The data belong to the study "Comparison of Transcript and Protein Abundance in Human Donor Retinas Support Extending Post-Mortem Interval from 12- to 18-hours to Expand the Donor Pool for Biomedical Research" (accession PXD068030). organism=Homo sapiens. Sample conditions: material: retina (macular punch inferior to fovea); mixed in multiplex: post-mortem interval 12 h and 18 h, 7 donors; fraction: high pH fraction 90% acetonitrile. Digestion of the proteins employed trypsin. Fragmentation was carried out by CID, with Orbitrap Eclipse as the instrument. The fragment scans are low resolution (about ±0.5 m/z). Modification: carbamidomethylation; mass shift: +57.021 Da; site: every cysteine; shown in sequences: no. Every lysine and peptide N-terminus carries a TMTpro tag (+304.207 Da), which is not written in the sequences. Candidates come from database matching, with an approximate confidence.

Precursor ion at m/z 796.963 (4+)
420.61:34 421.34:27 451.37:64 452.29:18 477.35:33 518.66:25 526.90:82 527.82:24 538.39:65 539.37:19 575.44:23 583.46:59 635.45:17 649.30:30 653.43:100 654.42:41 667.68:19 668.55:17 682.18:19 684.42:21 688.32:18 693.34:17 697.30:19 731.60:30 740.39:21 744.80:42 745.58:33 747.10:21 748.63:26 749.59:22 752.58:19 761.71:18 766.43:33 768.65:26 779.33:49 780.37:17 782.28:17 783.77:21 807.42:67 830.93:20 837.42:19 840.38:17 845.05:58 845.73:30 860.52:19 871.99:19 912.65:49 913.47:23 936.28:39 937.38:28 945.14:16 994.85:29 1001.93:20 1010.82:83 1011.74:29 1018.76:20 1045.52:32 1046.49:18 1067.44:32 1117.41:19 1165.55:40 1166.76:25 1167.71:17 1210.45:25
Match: M[Oxidation]LQM[Oxidation]LVLPLIISSLVTGMAALDSK (prob. 0.99)
Mods: oxidation on M1 and oxidation on M4
Formula: C130[13C]14H252N28[15N]4O40S3
Matched intensity: 38%
Bonds covered: 13 of 23
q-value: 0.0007
Organism: Homo sapiens
Order taken from the database: M1-Q3, L5-V6, P8-S12, S13-L14, G17-A19
Identified fragments:
  451.37 y1+
  538.39 y2+
  653.43 y3+
  766.43 y4+
  837.42 y5+
  1010.82 y17++
  1067.44 y18++
  693.34 b3+
  840.38 b4+
  845.05 b12++
  945.14 b14++
  994.85 b15++
  1045.52 b16++
  1210.45 b20++
  635.45 y3-H2O+
  936.28 b14-H2O++
  1165.55 b7+ or b19-H2O++
  539.37 y2+ M+1
  654.42 y3+ M+1